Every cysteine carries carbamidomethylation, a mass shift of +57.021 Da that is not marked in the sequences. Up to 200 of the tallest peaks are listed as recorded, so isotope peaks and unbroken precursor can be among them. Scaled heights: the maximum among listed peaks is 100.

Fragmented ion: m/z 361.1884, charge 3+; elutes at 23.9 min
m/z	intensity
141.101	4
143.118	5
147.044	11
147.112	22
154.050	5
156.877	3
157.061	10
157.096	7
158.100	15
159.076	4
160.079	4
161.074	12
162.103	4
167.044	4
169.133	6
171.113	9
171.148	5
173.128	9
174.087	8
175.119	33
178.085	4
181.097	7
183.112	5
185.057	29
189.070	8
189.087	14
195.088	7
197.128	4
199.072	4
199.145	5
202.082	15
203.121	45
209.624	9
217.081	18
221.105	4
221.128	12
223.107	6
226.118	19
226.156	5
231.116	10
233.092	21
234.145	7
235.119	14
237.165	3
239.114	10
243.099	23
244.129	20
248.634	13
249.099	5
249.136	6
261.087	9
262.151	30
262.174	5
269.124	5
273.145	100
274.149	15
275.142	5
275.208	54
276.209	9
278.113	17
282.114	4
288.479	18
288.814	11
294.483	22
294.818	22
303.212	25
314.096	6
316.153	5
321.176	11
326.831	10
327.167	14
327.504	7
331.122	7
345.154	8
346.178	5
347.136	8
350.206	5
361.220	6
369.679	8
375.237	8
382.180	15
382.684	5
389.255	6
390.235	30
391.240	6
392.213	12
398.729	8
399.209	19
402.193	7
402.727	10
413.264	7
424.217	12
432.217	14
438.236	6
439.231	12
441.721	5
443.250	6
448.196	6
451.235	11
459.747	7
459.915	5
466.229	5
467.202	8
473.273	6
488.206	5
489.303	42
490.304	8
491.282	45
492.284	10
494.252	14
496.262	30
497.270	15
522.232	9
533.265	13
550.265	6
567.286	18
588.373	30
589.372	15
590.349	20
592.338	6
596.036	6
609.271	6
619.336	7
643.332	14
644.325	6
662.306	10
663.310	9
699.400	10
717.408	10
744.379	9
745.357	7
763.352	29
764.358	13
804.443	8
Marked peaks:
y_1 147.112
b_2-NH3 261.087
y_2 275.208
y_2 iso1 276.209
b_2 278.113
b_3-H2O 347.136
y_6-H2O 2+ 350.206
y_3 390.235
y_3 iso1 391.240
y_7 2+ 402.727
y_8-NH3 2+ 451.235
y_8 2+ 459.747
y_4 489.303
y_4 iso1 490.304
y_5 588.373
y_5 iso1 589.372
y_6-H2O 699.400
y_6 717.408
y_7 804.443
Peptide matches:
1. YNSEVVDKK - 0.99
Explained intensity: 19% | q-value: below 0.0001 | Protein match: Nardilysin (NRDC, O43847) | Location: 986-994 | Residues whose order the peaks leave open: none

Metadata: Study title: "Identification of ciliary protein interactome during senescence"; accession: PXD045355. Species sampled: Homo sapiens. The study asks how the ciliary protein FBF1 moves from the ciliary base to the nucleus during senescence in stressed renal epithelial cells. BirA-based proximity labelling with FBF1 as bait (compared with BirA alone) was done in unirradiated cells and 10 days after ionizing radiation. APEX2 proximity labelling with CENEXIN1 (ODF2) as bait (compared with APEX2 alone) identified further interactors. Experimental condition: strain: RPTEC/TERT1; material: renal proximal tubular epithelial cells; genotype: APEX2 only; extract: streptavidin enrichment of biotinylated proteins. Enzymatic digestion was performed using trypsin. Acquisition was done on Q Exactive.